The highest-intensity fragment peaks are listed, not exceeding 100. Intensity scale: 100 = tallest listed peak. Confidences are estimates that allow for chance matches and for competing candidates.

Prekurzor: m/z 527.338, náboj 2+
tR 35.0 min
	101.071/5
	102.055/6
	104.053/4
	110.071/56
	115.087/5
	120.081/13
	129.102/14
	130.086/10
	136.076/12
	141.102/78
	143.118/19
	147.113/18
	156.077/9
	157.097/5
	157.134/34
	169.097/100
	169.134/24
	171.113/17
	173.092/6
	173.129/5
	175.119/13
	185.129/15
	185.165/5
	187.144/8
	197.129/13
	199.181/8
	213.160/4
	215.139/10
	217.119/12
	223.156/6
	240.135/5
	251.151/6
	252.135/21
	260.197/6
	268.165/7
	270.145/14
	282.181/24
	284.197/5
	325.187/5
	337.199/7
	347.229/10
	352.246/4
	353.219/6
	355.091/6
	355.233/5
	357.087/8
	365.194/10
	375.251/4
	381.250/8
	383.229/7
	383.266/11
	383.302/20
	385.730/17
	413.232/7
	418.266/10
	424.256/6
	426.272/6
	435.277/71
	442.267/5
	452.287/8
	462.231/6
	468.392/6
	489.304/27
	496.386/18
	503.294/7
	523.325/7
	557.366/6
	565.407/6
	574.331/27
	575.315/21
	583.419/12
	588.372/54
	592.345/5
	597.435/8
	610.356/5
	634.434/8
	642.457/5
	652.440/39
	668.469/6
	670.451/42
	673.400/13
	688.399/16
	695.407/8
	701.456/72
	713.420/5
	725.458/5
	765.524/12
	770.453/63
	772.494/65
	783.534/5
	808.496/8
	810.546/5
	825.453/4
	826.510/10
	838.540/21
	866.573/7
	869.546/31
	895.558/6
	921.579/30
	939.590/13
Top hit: LAPAIVAASIK - tentative, 50% or LAPAIVAASLK - tentative, 50%
The sequence fits with Ile and with Leu.
Precursor neutral mass: 1052.661 Da
Peak assignments, taking the likeliest candidate: 129.102: y1-H2O+ | 130.086: y1-NH3+ | 147.113: y1+ | 157.134: a2+ | 185.129: b2+ | 240.135: internal APA | 260.197: y2+ | 282.181: b3+ | 284.197: internal AIV | 347.229: y3+ | 353.219: b4+ | 355.233: internal AIVA | 381.250: internal PAIV | 418.266: y4+ | 426.272: y9-H2O++ | 435.277: y9++ | 452.287: internal PAIVA | 489.304: y5+ | 523.325: internal PAIVAA | 588.372: y6+ | 701.456: y7+ | 772.494: y8+ | 869.546: y9+

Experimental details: The digest was prepared with trypsin. Fragmentation was carried out by HCD.